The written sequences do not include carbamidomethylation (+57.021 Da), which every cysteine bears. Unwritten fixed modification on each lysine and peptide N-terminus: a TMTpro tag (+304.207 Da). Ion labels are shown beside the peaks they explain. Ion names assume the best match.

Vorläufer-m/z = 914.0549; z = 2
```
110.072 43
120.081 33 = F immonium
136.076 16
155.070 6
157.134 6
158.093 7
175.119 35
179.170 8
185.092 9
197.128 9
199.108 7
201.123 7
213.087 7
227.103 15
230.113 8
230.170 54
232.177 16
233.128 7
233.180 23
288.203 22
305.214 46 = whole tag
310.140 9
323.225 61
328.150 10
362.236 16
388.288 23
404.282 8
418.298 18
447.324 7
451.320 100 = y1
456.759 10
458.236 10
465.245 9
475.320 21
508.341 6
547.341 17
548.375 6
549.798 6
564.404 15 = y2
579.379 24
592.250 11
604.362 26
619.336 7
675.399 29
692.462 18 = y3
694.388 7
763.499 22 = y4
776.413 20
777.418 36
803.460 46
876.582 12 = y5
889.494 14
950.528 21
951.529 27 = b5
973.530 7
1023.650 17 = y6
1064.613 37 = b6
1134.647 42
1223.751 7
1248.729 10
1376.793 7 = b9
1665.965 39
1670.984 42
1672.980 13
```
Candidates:
1) RDVEFLAQLK, 95%
Modifications: only the fixed ones; Chemical formula: C71[13C]14H141N17[15N]4O22; Error: +2.3 ppm; Intensity explained: 26%; Cleavages seen: 6 of 9; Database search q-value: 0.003; Protein: 1-phosphatidylinositol-5-phosphate 4-kinase (PIP4K2B, A0A9F5IPS9); Protein's organism: Python bivittatus; Observed mass: 1826.095 Da; Order not fixed by the main ion series: R1-E4
Apparently also in the isolation window: GIEAQFLALQK (2+, m/z 913.56): b2 475.320, y2 579.379, b3 604.362, b4 675.399, b5 803.460, b6 950.528, b8 1134.647

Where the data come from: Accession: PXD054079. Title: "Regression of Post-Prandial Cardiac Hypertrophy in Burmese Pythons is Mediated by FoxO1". Organism: Python bivittatus. Conditions of this sample: material: heart ventricle tissue; mixed: pooled feeding timepoints (TMT multiplex). Protease for the digest: trypsin. Source instrument: Q Exactive HF-X. Note that fragments of known charge are reported as if singly charged.